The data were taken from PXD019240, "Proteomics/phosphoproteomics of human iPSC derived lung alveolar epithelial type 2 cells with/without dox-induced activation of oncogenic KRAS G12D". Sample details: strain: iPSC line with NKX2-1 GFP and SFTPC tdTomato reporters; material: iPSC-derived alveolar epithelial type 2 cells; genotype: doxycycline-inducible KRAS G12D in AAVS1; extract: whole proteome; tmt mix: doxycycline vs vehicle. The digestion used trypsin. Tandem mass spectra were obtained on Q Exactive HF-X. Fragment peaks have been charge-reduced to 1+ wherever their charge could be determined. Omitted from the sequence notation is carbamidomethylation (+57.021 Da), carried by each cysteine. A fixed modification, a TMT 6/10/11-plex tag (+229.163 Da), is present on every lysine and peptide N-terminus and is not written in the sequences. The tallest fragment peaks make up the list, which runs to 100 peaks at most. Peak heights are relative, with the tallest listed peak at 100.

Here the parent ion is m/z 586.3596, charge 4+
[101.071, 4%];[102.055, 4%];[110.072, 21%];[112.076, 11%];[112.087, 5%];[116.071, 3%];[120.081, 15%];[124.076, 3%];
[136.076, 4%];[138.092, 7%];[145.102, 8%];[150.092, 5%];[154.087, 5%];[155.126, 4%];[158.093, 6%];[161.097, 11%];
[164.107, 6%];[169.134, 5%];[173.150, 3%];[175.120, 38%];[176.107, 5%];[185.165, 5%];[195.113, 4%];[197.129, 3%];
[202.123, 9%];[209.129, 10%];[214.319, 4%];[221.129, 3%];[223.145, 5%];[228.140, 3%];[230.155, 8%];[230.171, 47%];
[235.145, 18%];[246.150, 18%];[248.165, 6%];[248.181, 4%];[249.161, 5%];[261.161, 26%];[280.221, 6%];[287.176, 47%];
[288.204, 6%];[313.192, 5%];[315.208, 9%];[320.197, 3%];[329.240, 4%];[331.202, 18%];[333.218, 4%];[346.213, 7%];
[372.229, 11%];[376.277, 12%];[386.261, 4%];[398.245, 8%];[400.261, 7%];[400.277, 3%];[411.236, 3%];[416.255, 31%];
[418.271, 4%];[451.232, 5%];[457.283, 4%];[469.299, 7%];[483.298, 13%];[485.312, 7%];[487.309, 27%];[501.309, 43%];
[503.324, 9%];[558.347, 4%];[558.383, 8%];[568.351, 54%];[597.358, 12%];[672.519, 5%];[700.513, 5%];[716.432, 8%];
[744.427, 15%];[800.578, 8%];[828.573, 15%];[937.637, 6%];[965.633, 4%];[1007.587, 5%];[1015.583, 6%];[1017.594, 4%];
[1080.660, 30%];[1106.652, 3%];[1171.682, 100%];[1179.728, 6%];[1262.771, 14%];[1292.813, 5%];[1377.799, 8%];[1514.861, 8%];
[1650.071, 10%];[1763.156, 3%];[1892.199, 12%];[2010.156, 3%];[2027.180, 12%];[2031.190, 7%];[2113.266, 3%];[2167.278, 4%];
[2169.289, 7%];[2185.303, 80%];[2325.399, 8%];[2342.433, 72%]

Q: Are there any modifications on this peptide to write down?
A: No modifications to list.

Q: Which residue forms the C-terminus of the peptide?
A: Arginine, i.e. R.

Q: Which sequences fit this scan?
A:
#1 KLQHDVLKLEFER (almost certain)

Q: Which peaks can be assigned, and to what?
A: prec at 2342.43, tag ion at 230.17, y1 at 175.12, b5 at 1080.66, imm H at 110.07, imm F at 120.08, b3 at 828.57, y8 at 1262.77, b10 at 1892.20, b8 at 1650.07, y9 at 1377.80, a3 at 800.58, y10 at 1514.86, y1-NH3 at 158.09, a4 at 937.64, b6 at 1179.73, b7 at 1292.81, y3 at 451.23, imm R-NH3 at 112.09, a2 at 672.52, b2 at 700.51, imm E at 102.06, imm Q at 101.07, b4 at 965.63, b9 at 1763.16

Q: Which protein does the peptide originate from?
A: Calcium uptake protein 1, mitochondrial (MICU1, Q9BPX6), residues 302 to 314.

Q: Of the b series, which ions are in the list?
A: b2, b3, b4, b5, b6, b7, b8, b9 and b10.

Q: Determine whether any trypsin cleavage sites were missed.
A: 2 missed, following K1 and K8.

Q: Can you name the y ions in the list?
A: y1, y3, y8, y9 and y10.